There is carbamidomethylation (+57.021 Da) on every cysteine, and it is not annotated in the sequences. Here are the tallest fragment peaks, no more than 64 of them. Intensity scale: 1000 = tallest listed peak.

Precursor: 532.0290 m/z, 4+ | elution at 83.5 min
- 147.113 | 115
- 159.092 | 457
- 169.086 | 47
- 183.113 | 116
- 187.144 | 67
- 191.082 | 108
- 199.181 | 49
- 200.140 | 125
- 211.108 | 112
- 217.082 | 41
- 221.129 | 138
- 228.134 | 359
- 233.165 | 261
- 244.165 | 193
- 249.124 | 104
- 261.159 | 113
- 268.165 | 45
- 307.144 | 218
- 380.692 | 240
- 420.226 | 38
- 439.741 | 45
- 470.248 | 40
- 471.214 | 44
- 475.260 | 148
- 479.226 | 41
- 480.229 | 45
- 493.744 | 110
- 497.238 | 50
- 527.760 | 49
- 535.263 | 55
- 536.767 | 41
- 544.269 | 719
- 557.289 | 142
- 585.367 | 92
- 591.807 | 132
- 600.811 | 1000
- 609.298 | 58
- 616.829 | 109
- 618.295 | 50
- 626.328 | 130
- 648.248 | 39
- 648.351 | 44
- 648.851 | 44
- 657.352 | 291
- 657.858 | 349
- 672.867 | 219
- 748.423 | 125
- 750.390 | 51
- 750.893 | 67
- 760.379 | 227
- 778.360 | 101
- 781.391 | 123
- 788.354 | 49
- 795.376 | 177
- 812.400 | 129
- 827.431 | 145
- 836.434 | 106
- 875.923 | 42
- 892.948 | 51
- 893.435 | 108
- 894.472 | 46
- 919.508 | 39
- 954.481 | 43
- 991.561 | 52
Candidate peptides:
* LNLNGNWLLTASRDHLCK, probability 0.99
Modified residues: only the fixed ones
Monoisotopic mass: 2124.0898 Da
Precursor mass error: -1.4 ppm
Bond coverage: 11 of 17
From protein: pre-mRNA 3' end processing protein WDR33 (WDR33, Q9C0J8)
Residues: 296-313
Protein's organism: Homo sapiens
Measured neutral mass: 2124.087 Da
Order not fixed by the main ion series: L1-N2, N4-N6, A11-D14
Peaks accounted for:
147.113: y1
159.092: Imm-W
200.140: a2
211.108: b2-NH3
228.134: b2
307.144: y2
420.226: y3
493.744: y8 2+
535.263: y9-H2O 2+
544.269: y9 2+
557.289: y4
591.807: y10-H2O 2+
600.811: y10 2+
609.298: b6-NH3
626.328: b6
648.351: y11-H2O 2+
648.851: y11-H2O 2+ 13C
657.352: y11 2+
657.858: y11 2+ 13C
750.390: y12 2+
750.893: y12 2+ 13C
795.376: b7-NH3
812.400: b7
892.948: y15 2+

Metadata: organism=Homo sapiens. Sample details: strain: U2OS; treatment: hydroxyurea; time: 2 h; extract: His10-SUMO-2 conjugate purification (denaturing). Peptides were produced with trypsin as the protease. Fragment ions were generated by HCD.